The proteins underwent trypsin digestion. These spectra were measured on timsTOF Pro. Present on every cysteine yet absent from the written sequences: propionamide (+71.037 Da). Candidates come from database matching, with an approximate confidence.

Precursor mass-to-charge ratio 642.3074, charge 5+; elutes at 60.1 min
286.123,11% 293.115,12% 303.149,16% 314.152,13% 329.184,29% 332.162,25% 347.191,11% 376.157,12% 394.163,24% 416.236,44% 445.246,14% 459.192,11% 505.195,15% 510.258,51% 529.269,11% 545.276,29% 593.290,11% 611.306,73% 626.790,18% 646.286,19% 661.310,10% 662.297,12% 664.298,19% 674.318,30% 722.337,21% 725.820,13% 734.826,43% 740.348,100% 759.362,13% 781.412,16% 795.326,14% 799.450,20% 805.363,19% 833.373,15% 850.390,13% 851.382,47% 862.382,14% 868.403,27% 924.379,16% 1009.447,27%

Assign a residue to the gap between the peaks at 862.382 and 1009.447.
The gap is 147.065, which matches phenylalanine (F), residue mass 147.068.

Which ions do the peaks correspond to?
y_3 +EAK = 347.191 | y_4 +Y = 510.258 | y_5 +T = 611.306 | y_6 +E = 740.348 | y_7 +Q = 868.403 | b_2 +CK = 303.149 | b_3 +L = 416.236 | b_4 +E = 545.276 | b_5 +E = 674.318 | b_6 +M = 805.363 | b_7 +G = 862.382 | b_8 +F = 1009.447 | b_10^2+ +KD = 626.790 | b_12^2+ +TD = 734.826 | y_3-H2O = 329.184 | y_5-H2O = 593.290 | y_6-H2O = 722.337 | y_7-H2O = 850.390 | y_7-NH3 = 851.382 | b_2-NH3 = 286.123 | b_12-H2O^2+ = 725.820 | int. YE = 293.115 | int. PFS-H2O = 314.152 | int. PFS = 332.162 | int. ETY = 394.163 | int. PFSL = 445.246

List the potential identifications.
CKLEEMGFKDTDPDSKPFSLQETYEAK
Confidence in the match: 99%
Could also be: nothing close